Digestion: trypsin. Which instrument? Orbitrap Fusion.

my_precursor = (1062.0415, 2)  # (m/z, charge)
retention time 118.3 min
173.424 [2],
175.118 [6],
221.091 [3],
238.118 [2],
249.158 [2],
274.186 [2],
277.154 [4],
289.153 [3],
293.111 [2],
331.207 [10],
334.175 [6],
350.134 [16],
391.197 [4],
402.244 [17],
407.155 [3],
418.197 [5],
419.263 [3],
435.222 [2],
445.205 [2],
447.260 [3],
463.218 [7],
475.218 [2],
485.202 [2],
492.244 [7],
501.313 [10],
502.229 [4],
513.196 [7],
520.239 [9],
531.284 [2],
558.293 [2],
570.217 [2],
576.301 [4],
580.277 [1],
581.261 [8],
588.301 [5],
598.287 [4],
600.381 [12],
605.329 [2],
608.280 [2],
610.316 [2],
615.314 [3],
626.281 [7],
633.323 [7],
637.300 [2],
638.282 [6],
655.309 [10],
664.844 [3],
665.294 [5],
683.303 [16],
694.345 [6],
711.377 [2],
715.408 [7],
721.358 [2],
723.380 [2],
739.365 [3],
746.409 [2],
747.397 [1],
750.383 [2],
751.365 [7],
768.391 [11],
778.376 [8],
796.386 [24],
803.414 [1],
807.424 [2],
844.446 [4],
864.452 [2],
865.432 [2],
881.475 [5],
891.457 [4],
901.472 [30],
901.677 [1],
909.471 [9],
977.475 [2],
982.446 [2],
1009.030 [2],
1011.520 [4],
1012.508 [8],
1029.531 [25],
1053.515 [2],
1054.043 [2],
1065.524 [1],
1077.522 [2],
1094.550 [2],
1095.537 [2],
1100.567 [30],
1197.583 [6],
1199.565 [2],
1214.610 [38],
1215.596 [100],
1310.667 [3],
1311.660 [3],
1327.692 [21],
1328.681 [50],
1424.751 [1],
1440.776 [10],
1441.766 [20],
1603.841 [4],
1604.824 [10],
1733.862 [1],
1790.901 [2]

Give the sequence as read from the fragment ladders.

The precursor has m/z 1062.0415 and charge 2+, which gives a neutral mass of 2122.068 Da.

y series | from C-terminus | start H2O + H+ (19.018):
y1 175.118: +156.100 = R
y2 274.186: +99.068 = V
y3 331.207: +57.021 = G
y4 402.244: +71.037 = A
y5 501.313: +99.069 = V
y6 600.381: +99.068 = V
y7 715.408: +115.027 = D
y8 844.446: +129.038 = E
y9 901.472: +57.026 = G
y10 1029.531: +128.059 = Q
y11 1100.567: +71.036 = A
y12 1214.610: +114.043 = N
y13 1327.692: +113.082 = L/I
y14 1440.776: +113.084 = L/I
y15 1603.841: +163.065 = Y
From: last y ion; to: whole peptide (MH+); difference: 519.23 = a gap (residues unknown)

The b series goes from the N-terminus, and its starting value is a proton (1.007):
b? 334.175: +333.168 = possibly F + W (order not shown)
b? 391.197: +57.022 = G
b? 520.239: +129.042 = E
b? 683.303: +163.064 = Y
b? 796.386: +113.083 = L/I
b? 909.471: +113.085 = L/I
b? 1094.550: +185.079 = possibly A + N, or G + Q (order not shown)

What the steps support is [333.168 Da]GEYLLNAQGEDVVAGVR; they leave the rest open. I and L are not distinguished.

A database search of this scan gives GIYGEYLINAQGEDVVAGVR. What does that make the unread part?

Gap 333.168 -> GIY (333.169)
The peptide's calculated mass is 2122.069 Da.

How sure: 99%
Assigned peaks: 175.118 y1, 221.091 internal-YG, 249.158 internal-IY-CO, 274.186 y2, 277.154 internal-IY, 293.111 internal-EY, 331.207 y3, 334.175 b3, 350.134 internal-YGE, 391.197 b4, 402.244 y4, 463.218 internal-IYGE, 492.244 a5, 501.313 y5, 502.229 b5-H2O, 513.196 internal-YGEY, 520.239 b5, 600.381 y6, 655.309 a6, 665.294 b6-H2O, 683.303 b6, 715.408 y7, 768.391 a7, 778.376 b7-H2O, 796.386 b7, 844.446 y8, 881.475 a8, 891.457 b8-H2O, 901.472 y9, 909.471 b8, 1011.520 y10-H2O, 1012.508 y10-NH3, 1029.531 y10, 1077.522 b10-NH3, 1094.550 b10, 1100.567 y11, 1197.583 y12-NH3, 1214.610 y12, 1310.667 y13-NH3, 1311.660 y13-NH3 13C, 1327.692 y13, 1440.776 y14, 1603.841 y15